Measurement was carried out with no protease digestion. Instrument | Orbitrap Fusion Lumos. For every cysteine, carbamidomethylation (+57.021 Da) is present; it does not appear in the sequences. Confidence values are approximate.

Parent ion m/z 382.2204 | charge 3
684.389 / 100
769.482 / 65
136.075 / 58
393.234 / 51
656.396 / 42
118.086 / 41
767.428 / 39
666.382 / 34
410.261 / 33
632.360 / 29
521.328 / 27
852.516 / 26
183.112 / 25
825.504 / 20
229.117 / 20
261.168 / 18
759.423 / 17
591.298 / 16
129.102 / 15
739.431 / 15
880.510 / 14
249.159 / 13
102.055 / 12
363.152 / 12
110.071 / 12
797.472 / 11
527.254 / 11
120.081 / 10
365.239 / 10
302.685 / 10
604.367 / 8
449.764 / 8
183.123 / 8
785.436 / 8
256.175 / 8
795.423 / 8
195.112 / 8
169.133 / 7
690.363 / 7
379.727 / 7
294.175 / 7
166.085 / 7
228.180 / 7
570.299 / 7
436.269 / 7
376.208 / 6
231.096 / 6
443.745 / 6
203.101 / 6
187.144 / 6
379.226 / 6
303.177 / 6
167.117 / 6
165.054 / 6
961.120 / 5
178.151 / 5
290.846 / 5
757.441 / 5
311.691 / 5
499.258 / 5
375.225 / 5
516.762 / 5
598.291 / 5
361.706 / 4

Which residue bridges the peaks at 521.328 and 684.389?
Spacing 163.061 -> tyrosine (Y), residue mass 163.063.

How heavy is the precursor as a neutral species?
1143.639 Da, from (m/z − 1.00728) × 3.

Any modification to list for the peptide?
No, there is none to report.

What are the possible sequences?
RVHKYITEV, 99%

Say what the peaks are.
imm. E = 102.06 | imm. H = 110.07 | y1 = 118.09 | b2-NH3++ = 120.08 | imm. Y = 136.08 | internal TE-CO = 203.10 | a2 = 228.18 | y2-H2O = 229.12 | internal TE = 231.10 | b2 = 256.18 | b4++ = 261.17 | a3 = 365.24 | b3-H2O = 375.23 | b3-NH3 = 376.21 | b3 = 393.23 | b7++ = 449.76 | b4 = 521.33 | a5 = 656.40 | b5-H2O = 666.38 | b5 = 684.39 | a6 = 769.48 | b6 = 797.47 | b7-H2O = 880.51

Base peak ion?
The annotation at m/z 684.389 is b5, which stands for the first 5 residues (RVHKY), charge 1+.

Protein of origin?
Centrosomal protein of 135 kDa (CEP135, Q66GS9, Homo sapiens), residues 854 to 862.